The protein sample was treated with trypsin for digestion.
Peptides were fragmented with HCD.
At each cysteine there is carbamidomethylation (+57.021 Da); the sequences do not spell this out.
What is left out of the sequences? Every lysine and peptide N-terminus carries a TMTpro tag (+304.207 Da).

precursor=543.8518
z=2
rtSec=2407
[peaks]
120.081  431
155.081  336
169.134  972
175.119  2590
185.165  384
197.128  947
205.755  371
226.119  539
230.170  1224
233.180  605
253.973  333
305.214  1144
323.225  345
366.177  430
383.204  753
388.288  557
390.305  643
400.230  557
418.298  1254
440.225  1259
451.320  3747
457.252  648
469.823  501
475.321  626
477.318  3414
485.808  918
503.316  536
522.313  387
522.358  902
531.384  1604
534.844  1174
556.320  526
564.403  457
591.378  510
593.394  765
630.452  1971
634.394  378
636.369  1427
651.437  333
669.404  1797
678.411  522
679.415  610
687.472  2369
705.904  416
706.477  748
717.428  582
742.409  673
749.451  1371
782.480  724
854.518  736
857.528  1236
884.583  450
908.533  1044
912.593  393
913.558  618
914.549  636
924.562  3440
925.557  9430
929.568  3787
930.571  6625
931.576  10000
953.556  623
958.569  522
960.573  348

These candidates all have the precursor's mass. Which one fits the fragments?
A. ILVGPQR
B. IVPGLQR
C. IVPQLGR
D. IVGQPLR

Select A (ILVGPQR). Count of matched b and y ions: 10 for A, 4 for B, 4 for C and 4 for D.

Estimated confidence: probable
Ion assignments: 175.119 y1, 687.472 b4, 630.452 b3, 669.404 y6, 531.384 b2, 440.225 y4-NH3, 418.298 b1, 534.844 parent-H2O(2+), 305.214 cleaved tag, 383.204 y3-NH3, 457.252 y4, 390.305 a1, 400.230 y3, 556.320 y5, 884.583 a6, 912.593 b6